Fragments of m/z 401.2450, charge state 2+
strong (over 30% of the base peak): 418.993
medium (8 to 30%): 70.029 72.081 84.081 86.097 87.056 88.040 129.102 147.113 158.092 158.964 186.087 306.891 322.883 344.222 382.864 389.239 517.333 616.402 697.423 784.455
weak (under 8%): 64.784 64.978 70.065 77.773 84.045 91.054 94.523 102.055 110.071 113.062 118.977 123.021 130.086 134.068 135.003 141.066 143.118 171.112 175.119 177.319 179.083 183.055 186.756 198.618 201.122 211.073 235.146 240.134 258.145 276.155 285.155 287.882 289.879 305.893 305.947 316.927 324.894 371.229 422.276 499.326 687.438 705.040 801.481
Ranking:
  NAVKLEK (prob. 0.99)
Elemental formula: C35H64N10O11; Calculated monoisotopic mass: 800.4756 Da; Error: -0.2 ppm; Bonds covered: 6 of 6; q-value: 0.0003; From protein: histidine kinase (NVIE_026350, A0A060HK76); Taxon: Nitrososphaera viennensis; Residues the ladder does not order: none
Fragment annotation:
158.092  a2
129.102  y1-H2O
616.402  y5
72.081  V immonium
84.081  K-NH3 immonium
186.087  b2
517.333  y4
147.113  y1
87.056  a1
344.222  y6++
389.239  y3
86.097  L/I immonium
687.438  y6
801.481  precursor
130.086  y1-NH3
258.145  y2-H2O
285.155  b3
276.155  y2
371.229  y3-H2O
499.326  y4-H2O
102.055  E immonium
84.045  E-H2O immonium
198.618  b4-NH3++

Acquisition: Biological source: Nitrososphaera viennensis EN76. Recorded for this sample: strain: EN76; material: membrane fraction; medium: freshwater medium with ammonium chloride and pyruvate; setting: continuous bioreactor culture; extract: n-dodecyl-beta-D-maltoside solubilised membrane proteins, gel bands. For digestion, trypsin was used. Mass spectrometer used: Q Exactive HF. Peaks come from MaxQuant's processed lists, in which most multiply charged fragments are given as 1+.